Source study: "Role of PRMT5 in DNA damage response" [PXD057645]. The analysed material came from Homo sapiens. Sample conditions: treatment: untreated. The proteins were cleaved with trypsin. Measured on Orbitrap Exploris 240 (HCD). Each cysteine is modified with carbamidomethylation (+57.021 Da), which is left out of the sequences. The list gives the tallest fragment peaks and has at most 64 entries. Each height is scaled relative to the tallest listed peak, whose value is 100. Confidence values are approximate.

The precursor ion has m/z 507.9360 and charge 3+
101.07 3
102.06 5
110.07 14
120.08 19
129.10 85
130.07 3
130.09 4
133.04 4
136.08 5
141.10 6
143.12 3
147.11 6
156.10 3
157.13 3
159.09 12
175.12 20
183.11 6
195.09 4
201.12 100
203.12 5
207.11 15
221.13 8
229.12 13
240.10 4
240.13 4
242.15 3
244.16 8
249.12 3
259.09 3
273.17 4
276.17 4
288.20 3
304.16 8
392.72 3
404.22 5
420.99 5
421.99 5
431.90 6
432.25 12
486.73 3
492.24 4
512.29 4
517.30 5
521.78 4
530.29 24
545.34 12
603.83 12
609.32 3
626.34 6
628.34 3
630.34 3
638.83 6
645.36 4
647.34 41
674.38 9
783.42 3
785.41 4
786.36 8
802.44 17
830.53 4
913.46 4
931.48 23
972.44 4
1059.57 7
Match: DLSFKEQELKER
Reliability: 99%
Competing matches: none in contention
Modifications: none
Calculated mass: 1520.7835 Da
Precursor mass error: +1.8 ppm
Matched intensity: 56%
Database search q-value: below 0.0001
Protein: Mitogen-activated protein kinase kinase kinase 20 (MAP3K20, Q9NYL2)
Precursor neutral mass: 1520.786 Da
Residues whose order the peaks leave open: D1-L2
Matched peaks: 101.07 = imm. Q, 102.06 = imm. E, 120.08 = imm. F, 175.12 = y1, 201.12 = a2, 229.12 = b2, 273.17 = y4++, 276.17 = internal FK, 304.16 = y2, 392.72 = y6-H2O++, 431.90 = y10+++, 432.25 = y3, 492.24 = internal SFKE, 521.78 = y8-NH3++, 530.29 = y8++, 545.34 = y4, 603.83 = y9++, 638.83 = y10-NH3++, 647.34 = y10++, 674.38 = y5, 785.41 = y6-NH3, 802.44 = y6, 931.48 = y7, 1059.57 = y8